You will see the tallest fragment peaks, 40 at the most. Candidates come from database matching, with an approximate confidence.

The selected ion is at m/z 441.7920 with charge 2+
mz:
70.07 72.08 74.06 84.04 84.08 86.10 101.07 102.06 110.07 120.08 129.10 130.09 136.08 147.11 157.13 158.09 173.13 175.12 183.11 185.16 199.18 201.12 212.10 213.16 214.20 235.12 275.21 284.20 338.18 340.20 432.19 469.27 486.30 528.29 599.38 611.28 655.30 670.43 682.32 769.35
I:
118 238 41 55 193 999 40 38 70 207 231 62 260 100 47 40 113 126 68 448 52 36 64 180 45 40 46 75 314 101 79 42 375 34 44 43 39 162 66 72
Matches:
#1 VIAIPNKK	firm, 99%
Elemental formula: C41H75N11O10
Share of listed intensity explained: 64%
Backbone bonds with an ion: 5 of 7
Precursor neutral mass: 881.569 Da
Stretches of unproven order: V1-I2, P5-N6
Assigned peaks:
ion	m/z
y1	147.11
y2	275.21
y4	486.30
y5	599.38
y6	670.43
b2	213.16
b3	284.20
y1-H2O	129.10
y1-NH3	130.09
y4-NH3	469.27
a2	185.16
PN internal	212.10
PNK internal	340.20
immonium P	70.07
immonium V	72.08
immonium K-NH3	84.08
immonium L/I	86.10

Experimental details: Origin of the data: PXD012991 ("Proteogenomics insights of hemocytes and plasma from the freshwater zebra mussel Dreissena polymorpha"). Taxonomy: Dreissena polymorpha. Digestion: trypsin. The experiment used Q Exactive as its mass spectrometer.